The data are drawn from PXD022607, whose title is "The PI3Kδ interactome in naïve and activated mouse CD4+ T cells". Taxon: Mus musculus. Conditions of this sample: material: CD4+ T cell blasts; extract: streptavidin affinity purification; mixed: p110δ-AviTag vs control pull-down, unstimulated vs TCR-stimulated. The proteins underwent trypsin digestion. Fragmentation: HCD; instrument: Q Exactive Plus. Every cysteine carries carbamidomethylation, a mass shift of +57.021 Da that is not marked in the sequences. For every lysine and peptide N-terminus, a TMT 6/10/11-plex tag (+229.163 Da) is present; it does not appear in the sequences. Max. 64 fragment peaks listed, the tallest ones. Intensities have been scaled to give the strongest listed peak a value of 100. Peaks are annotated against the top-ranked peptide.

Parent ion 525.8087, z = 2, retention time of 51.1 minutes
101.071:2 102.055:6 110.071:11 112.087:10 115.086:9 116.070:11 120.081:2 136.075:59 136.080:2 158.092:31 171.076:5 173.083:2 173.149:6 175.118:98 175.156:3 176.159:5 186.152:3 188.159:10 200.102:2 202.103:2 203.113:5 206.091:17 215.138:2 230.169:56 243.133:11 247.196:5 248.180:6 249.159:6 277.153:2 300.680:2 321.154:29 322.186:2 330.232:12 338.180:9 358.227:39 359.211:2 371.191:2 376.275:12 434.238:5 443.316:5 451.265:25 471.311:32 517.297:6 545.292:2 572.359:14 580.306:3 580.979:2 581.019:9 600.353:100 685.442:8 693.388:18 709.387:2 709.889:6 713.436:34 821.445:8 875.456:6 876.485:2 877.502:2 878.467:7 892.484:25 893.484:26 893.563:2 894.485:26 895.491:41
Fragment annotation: 102.06 [E immonium] | 112.09 [R-NH3 immonium] | 136.08 [Y immonium] | 158.09 [y1-NH3] | 175.12 [y1] | 215.14 [IE-CO internal] | 230.17 [whole tag] | 243.13 [IE internal] | 249.16 [IY-CO internal] | 277.15 [IY internal] | 321.15 [y2-NH3] | 330.23 [a2] | 338.18 [y2] | 358.23 [b2] | 434.24 [y3-NH3] | 443.32 [a3] | 451.27 [y3] | 471.31 [b3] | 517.30 [precursor-NH3++] | 572.36 [a4] | 580.31 [y4] | 600.35 [b4] | 685.44 [a5] | 693.39 [y5] | 713.44 [b5]
First choice: AGIEIYR - 0.50 / AGEIIYR - 0.20
Observed mass: 1049.603 Da